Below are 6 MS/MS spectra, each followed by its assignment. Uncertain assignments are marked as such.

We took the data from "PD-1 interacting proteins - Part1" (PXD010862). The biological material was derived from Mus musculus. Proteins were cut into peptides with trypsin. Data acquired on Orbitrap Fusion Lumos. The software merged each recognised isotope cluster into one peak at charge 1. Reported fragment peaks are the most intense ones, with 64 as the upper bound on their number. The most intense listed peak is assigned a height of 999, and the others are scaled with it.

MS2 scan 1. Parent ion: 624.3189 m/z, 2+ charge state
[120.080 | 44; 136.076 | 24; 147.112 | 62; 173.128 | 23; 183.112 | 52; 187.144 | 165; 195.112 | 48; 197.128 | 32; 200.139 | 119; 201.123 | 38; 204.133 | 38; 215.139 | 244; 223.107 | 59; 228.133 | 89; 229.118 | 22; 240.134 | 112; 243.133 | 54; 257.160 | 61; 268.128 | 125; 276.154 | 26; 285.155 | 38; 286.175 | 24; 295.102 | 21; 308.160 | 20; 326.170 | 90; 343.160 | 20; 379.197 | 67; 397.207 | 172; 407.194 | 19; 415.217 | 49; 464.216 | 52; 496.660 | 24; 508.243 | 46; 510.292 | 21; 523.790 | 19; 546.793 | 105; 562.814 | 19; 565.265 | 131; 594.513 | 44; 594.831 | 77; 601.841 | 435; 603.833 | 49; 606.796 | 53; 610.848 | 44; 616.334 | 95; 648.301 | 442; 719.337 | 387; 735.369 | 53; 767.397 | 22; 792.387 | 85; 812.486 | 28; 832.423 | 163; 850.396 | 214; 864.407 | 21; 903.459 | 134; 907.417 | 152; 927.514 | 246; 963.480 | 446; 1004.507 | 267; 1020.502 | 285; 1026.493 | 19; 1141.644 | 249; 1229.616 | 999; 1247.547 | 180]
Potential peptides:
1) [+57.0215]-QVLDNLTMEK: 20%
2) QVLDNLTM[+57.0215]EK: 15%
Too few site-determining ions to place the modification firmly.
Assignments for the first candidate: y1 147.11 | y2 276.15 | y3 407.19 | y4 508.24 | y6 735.37 | y7 850.40 | y8 963.48 | b2 285.16 | b2-NH3 268.13 | a2 257.16

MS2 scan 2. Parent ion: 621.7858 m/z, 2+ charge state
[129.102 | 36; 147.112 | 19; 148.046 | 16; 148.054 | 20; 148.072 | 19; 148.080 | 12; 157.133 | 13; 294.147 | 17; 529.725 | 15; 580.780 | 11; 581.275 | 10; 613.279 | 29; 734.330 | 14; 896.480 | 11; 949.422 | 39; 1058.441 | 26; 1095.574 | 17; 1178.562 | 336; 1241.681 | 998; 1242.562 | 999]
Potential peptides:
1) ALEQQVEEM[+15.9949]K plus a sodium ion in place of a proton (+21.982 Da), site not determined: 40%
Assignments: y1 147.11 | y2 294.15 | y8 1058.44 | y8^2+ 529.73 | b8 949.42 | y1-H2O 129.10 | a2 157.13 | p 1242.56

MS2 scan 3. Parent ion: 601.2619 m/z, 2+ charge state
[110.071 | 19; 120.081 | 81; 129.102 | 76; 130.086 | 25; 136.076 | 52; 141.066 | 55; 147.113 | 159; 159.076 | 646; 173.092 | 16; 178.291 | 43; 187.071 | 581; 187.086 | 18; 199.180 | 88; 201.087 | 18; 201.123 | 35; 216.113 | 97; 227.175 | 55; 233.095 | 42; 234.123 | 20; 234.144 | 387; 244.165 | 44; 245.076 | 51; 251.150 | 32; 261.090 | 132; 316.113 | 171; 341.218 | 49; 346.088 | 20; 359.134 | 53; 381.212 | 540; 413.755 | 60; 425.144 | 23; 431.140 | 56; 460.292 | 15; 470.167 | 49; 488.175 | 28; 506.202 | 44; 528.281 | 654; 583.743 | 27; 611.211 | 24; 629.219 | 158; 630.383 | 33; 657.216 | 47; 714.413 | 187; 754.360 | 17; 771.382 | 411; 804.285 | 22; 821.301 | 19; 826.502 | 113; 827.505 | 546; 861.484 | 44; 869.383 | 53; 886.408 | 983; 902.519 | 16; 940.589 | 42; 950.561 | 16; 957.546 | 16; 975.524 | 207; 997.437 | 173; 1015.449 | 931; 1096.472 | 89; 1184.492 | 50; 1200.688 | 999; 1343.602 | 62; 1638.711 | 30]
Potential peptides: unidentified

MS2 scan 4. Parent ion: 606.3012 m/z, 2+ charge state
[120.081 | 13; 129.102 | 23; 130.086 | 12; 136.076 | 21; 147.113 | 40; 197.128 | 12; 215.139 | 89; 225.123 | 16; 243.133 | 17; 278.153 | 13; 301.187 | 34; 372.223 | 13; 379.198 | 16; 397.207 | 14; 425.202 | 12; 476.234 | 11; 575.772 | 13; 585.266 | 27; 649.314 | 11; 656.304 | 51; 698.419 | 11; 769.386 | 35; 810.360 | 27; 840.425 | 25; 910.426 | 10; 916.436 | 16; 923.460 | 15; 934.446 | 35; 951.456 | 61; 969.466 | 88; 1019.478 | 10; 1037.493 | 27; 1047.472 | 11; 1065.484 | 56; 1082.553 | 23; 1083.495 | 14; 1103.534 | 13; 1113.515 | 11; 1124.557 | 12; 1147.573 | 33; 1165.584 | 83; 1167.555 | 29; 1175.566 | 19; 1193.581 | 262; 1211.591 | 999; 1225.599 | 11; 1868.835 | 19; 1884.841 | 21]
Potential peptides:
1) ELEKLREEK plus a calcium ion in place of two protons (+37.947 Da), site not determined: 90%
Assignments: y1 147.11 | y6 840.43 | y7 969.47 | y8 1082.55 | b2 243.13 | b8 1065.48 | y1-H2O 129.10 | y1-NH3 130.09 | y7-H2O 951.46 | y7-H2O^2+ 476.23 | b2-H2O 225.12 | b8-H2O 1047.47 | a2 215.14 | a8 1037.49 | p 1211.59

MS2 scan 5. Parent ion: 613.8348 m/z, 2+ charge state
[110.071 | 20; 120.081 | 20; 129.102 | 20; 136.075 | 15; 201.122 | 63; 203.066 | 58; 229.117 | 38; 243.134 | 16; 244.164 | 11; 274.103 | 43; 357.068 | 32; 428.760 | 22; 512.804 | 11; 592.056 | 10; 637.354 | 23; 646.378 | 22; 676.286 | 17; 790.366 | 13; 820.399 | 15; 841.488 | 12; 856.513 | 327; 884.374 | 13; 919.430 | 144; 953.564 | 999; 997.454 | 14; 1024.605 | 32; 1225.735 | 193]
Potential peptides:
1) DSAPKGTLDLLP: 65%
Assignments: y8 856.51 | y8^2+ 428.76 | y9 953.56 | y10 1024.61 | y10^2+ 512.80 | b2 203.07 | b3 274.10 | internal LD-CO 201.12 | internal LD 229.12

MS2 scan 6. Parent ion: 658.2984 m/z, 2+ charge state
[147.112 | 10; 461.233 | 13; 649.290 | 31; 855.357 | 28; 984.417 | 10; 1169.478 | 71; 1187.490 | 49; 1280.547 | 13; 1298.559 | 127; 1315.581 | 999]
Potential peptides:
1) NAEQFKDQADK plus a sodium ion in place of a proton (+21.982 Da), site not determined: 40%
Assignments: y1 147.11 | y4 461.23 | b7 855.36 | b10 1169.48 | p-H2O^2+ 649.29 | p 1315.58